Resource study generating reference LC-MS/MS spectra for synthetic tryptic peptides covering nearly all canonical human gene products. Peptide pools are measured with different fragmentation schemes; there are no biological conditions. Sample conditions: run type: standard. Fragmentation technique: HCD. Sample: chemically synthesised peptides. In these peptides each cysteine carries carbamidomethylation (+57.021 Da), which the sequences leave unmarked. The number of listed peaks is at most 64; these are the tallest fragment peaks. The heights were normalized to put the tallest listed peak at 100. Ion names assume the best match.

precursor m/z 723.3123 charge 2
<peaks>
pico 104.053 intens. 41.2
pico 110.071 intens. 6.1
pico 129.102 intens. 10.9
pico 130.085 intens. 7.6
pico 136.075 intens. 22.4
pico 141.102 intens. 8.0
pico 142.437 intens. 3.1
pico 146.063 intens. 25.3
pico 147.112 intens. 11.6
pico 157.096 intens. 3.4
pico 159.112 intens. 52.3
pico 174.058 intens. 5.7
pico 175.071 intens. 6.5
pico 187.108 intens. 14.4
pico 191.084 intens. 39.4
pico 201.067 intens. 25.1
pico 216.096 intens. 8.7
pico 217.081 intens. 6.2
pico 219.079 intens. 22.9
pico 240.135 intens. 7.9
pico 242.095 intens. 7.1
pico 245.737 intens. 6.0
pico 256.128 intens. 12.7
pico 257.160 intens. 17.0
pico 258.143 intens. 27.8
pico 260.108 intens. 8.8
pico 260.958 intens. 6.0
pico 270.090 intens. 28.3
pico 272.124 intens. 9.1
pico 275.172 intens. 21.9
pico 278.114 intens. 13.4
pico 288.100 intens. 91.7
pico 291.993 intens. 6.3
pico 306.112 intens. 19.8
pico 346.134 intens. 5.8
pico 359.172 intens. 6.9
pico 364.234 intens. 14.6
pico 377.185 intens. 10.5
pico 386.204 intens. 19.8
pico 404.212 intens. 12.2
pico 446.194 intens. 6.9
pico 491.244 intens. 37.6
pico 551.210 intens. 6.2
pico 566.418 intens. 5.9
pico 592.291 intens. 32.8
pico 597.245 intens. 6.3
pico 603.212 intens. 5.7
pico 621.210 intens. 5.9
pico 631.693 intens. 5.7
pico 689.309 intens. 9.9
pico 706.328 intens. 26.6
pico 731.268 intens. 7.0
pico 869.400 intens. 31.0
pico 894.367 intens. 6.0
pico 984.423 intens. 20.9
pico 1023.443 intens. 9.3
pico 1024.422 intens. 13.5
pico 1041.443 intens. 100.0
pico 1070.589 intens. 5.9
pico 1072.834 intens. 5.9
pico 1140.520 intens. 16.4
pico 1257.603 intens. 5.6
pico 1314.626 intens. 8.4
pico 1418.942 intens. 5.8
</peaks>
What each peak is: {"147.11": "y1", "275.17": "y2", "404.21": "y3", "491.24": "y4", "592.29": "y5", "706.33": "y6", "869.40": "y7", "984.42": "y8", "1041.44": "y9", "1140.52": "y10", "219.08": "b2", "306.11": "b3", "129.10": "y1-H2O", "130.09": "y1-NH3", "257.16": "y2-H2O", "258.14": "y2-NH3", "386.20": "y3-H2O", "689.31": "y6-NH3", "1023.44": "y9-H2O", "201.07": "b2-H2O", "288.10": "b3-H2O", "191.08": "a2", "278.11": "a3", "157.10": "int. VG", "159.11": "int. SV-CO", "175.07": "int. SS", "187.11": "int. SV", "216.10": "int. NT", "217.08": "int. SE", "272.12": "int. VGD", "104.05": "immonium M", "136.08": "immonium Y"}
Suggested sequence: MSSVGDYNTSEQK
Match probability: 0.99
PTMs: none
Chemical formula: C58H92N16O25S
Precursor error: -2.7 ppm
Measured neutral mass: 1444.610 Da
Order not fixed by the main ion series: M1-S2